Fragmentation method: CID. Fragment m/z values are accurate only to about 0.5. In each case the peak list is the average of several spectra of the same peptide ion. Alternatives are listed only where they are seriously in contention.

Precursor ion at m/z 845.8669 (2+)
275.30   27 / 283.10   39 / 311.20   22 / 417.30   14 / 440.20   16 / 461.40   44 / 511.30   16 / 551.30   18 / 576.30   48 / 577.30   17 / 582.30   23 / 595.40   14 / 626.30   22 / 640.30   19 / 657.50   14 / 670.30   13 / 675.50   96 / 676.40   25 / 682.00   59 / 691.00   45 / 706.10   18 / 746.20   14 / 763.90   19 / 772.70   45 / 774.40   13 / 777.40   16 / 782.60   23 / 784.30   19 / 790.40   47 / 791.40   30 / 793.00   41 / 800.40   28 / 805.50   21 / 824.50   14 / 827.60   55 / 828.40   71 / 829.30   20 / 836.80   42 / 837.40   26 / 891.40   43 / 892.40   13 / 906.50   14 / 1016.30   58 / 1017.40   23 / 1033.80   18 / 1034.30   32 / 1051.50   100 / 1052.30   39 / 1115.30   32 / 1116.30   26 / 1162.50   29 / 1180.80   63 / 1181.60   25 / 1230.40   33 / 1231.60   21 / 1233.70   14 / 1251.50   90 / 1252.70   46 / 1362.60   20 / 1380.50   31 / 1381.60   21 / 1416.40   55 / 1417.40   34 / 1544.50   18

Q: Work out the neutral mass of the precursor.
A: Mass (neutral) 1689.719 Da, computed as (m/z − 1.00728) × 2.

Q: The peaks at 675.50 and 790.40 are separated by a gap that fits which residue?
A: The spacing comes out at 114.90. That corresponds to aspartate (D), residue mass 115.03.

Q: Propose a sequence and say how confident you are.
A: FYEAEC(+57.02)TDVDADKK
Confidence in the match: confident

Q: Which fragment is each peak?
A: 275.30 = y2, 461.40 = y4, 576.30 = y5, 675.50 = y6, 790.40 = y7, 891.40 = y8, 1051.50 = y9, 1180.80 = y10, 1251.50 = y11, 626.30 = y11++, 1380.50 = y12, 691.00 = y12++, 311.20 = b2, 440.20 = b3, 511.30 = b4, 640.30 = b5, 800.40 = b6, 1016.30 = b8, 1115.30 = b9, 1230.40 = b10, 1416.40 = b12, 1544.50 = b13, 1162.50 = y10-H2O, 1362.60 = y12-H2O, 283.10 = a2, 772.70 = y13++ or b13++, 836.80 = p-H2O++, 577.30 = y5 13C, 676.40 = y6 13C, 791.40 = y7 13C, 892.40 = y8 13C, 1017.40 = b8 13C, 1052.30 = y9 13C, 1116.30 = b9 13C, 1231.60 = b10 13C, 1252.70 = y11 13C, 1381.60 = y12 13C, 1417.40 = b12 13C

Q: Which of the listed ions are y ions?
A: y2, y4, y5, y6, y7, y8, y9, y10, y11 and y12.

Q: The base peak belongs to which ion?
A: m/z 1051.50 is identified as y9, representing the last 9 residues (CTDVDADKK), charge 1+.